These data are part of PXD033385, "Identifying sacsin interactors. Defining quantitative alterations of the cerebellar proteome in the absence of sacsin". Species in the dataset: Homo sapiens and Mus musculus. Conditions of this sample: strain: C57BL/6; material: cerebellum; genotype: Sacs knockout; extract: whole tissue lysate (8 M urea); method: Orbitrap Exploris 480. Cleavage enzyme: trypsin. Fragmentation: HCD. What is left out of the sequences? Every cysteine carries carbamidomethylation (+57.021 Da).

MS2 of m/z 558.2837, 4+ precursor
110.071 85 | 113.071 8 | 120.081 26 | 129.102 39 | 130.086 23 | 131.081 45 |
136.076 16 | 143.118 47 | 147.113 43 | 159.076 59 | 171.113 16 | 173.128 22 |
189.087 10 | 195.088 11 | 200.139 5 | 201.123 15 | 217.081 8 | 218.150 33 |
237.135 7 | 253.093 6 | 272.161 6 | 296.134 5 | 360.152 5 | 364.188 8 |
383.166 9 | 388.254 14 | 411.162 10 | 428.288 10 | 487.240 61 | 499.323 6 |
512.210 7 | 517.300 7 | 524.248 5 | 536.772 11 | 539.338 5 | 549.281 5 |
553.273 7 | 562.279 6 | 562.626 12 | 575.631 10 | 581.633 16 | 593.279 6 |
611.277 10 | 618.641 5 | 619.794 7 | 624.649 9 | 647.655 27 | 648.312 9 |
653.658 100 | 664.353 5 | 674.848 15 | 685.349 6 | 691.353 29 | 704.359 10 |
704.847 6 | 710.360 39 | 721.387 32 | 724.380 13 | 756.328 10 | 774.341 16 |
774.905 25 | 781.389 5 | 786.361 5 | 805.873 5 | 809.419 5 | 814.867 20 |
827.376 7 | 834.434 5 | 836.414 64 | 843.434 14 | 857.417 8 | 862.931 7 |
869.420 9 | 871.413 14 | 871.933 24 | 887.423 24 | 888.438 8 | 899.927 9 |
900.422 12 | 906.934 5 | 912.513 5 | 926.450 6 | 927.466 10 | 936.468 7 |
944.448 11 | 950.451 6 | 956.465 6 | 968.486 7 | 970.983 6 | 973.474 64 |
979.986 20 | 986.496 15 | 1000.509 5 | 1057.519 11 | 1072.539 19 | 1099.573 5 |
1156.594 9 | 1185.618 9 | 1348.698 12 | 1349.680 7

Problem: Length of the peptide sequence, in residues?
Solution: The peptide is 21 residues long.

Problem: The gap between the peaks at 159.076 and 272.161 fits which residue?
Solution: With a residue mass of 113.084, leucine or isoleucine (L/I) matches the gap of 113.085.

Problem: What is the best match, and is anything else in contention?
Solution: TGISEGHTVYIVHDGFEGLAK
Probability correct: 0.99

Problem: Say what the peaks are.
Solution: 110.071 [imm. H], 120.081 [imm. F], 129.102 [y(1)-H2O], 130.086 [y(1)-NH3], 131.081 [a(2)], 136.076 [imm. Y], 143.118 [internal-GI-CO], 147.113 [y(1)], 159.076 [b(2)], 171.113 [internal-GI], 189.087 [internal-SE-CO], 195.088 [internal-GH], 200.139 [y(2)-H2O], 201.123 [y(2)-NH3], 217.081 [internal-SE], 218.150 [y(2)], 237.135 [internal-VH], 253.093 [internal-HD], 272.161 [b(3)], 296.134 [internal-GHT], 364.188 [internal-TVY], 388.254 [y(4)], 411.162 [internal-SEGH], 487.240 [y(9) 2+], 517.300 [y(5)], 536.772 [y(10) 2+], 562.626 [y(15) 3+], 581.633 [y(16) 3+], 624.649 [y(17) 3+], 653.658 [y(18) 3+], 674.848 [y(12) 2+], 691.353 [y(19) 3+], 704.359 [y(7)-NH3], 710.360 [y(20) 3+], 721.387 [y(7)], 724.380 [y(13) 2+], 774.905 [y(14) 2+], 834.434 [y(15)-H2O 2+], 836.414 [y(8)], 843.434 [y(15) 2+], 857.417 [b(16) 2+], 927.466 [y(17)-H2O 2+], 936.468 [y(17) 2+], 950.451 [b(18) 2+], 970.983 [y(18)-H2O 2+], 973.474 [y(9)], 979.986 [y(18) 2+], 1072.539 [y(10)], 1185.618 [y(11)], 1348.698 [y(12)]

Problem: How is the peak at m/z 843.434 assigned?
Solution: m/z 843.434, ion y(15) 2+, the last 15 residues (HTVYIVHDGFEGLAK), charge 2+.

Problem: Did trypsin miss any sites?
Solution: The peptide contains none.